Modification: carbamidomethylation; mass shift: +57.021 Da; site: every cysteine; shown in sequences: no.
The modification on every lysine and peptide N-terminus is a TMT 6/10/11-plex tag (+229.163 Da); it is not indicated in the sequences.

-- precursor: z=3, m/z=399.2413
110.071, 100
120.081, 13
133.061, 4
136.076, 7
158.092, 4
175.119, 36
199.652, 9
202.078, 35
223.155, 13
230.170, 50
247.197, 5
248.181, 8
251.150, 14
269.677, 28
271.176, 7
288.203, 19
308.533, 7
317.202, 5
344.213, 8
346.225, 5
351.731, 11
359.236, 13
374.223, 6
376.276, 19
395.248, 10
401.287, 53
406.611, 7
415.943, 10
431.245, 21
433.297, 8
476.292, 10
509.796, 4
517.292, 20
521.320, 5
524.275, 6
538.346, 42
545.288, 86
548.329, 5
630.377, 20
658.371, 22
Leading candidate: SGGNIHILR (very strong, 99%)
Mods: only the fixed ones
Chemical formula: C49[13C]4H91N16[15N]O14
Bond coverage: 8 of 8
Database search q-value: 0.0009
Neutral mass: 1194.702 Da
Termini: one end was not made by the enzyme
Fragment ions:
imm H	110.071
y1-NH3	158.092
y1	175.119
int IH-CO	223.155
cleaved tag	230.170
int IH	251.150
y4++	269.677
y2-NH3	271.176
y2	288.203
b1	317.202
a2	346.225
b2	374.223
y3	401.287
b3	431.245
a4	517.292
y4-NH3	521.320
y4	538.346
b4	545.288
a5	630.377
b5	658.371

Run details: Species: Chryseobacterium sp. P567. Recorded for this sample: strain: WX1; material: cells; time: 24 h; medium: doxycycline degradation medium. The digesting enzyme was trypsin. Instrument = Orbitrap Exploris 480; fragmentation = HCD.